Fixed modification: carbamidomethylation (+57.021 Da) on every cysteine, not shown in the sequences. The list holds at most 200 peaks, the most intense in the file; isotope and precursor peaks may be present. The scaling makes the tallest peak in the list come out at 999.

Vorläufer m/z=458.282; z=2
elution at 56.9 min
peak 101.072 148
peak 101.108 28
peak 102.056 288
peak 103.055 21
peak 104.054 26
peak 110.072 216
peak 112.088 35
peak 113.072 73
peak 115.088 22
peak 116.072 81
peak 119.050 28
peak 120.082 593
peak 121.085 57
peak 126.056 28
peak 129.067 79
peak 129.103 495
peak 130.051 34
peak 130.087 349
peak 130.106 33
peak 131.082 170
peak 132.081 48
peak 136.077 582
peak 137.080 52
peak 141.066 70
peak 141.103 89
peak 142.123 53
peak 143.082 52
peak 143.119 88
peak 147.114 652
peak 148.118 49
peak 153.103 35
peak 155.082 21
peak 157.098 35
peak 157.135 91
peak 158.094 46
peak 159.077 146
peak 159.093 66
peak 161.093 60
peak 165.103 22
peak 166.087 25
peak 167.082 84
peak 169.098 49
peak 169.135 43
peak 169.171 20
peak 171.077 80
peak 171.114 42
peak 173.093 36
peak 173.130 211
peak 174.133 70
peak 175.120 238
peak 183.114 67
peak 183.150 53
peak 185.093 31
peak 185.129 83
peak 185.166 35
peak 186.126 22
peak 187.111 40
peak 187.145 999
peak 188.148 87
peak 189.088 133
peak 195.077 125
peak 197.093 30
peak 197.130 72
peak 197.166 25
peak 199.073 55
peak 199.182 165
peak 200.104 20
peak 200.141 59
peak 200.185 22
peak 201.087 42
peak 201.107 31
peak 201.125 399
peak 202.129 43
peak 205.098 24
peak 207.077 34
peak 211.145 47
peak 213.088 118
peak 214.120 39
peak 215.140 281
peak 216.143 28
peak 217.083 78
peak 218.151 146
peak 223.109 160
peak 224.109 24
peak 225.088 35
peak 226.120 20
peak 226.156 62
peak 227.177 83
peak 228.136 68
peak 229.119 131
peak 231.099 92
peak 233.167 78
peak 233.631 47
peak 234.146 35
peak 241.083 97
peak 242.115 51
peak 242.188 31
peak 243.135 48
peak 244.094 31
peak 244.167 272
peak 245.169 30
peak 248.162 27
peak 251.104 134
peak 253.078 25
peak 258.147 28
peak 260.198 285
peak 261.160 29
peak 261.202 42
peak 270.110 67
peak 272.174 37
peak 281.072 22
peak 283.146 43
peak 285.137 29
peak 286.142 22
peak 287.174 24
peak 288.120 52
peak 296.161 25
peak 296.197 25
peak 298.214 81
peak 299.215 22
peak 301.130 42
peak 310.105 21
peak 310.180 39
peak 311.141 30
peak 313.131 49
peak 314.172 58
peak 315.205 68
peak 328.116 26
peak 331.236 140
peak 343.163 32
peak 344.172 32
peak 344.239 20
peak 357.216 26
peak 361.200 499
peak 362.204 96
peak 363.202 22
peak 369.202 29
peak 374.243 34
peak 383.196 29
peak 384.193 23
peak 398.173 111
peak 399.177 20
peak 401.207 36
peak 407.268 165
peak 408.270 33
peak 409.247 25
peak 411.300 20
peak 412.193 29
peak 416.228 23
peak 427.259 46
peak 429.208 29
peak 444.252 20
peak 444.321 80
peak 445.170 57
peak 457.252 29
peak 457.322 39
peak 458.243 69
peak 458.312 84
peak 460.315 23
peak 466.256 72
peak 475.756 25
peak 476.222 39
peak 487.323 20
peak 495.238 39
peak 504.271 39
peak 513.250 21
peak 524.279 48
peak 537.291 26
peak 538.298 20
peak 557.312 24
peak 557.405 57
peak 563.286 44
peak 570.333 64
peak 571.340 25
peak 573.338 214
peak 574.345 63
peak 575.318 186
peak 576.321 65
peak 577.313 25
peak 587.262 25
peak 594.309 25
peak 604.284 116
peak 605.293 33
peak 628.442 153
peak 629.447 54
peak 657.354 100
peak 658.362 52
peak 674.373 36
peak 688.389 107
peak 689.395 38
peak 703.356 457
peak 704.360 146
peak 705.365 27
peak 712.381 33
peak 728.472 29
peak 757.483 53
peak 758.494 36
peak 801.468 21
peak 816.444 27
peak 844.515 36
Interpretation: ASEALLLAK
Estimated probability: 0.99
PTMs: none
Formula: C41H74N10O13
Calculated mass: 914.5437 Da
Matched intensity: 22%
Cleavages seen: 8 of 8
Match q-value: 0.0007
Taxon: Candida albicans
Observed mass: 914.549 Da
Order not fixed by the main ion series: none
Peak labels: immonium K at 101.108, immonium E at 102.056, y1-H2O at 129.103, y1-NH3 at 130.087, y1-H2O M+1 at 130.106, a2 at 131.082, b2-H2O at 141.066, y1 at 147.114, y1 M+1 at 148.118, b2 at 159.077, y2-H2O at 200.141, y2-NH3 at 201.125, y2-NH3 M+1 at 202.129, y2 at 218.151, b3-H2O at 270.110, b3 at 288.120, y3 at 331.236, y4 at 444.321, y5 at 557.405, y6 at 628.442, y6 M+1 at 629.447, y7 at 757.483, y8 at 844.515

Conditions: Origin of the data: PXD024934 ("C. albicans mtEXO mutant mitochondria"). Species sampled: Candida albicans. Protease for the digest: trypsin. Fragment spectra were generated by HCD and measured on LTQ Orbitrap Elite.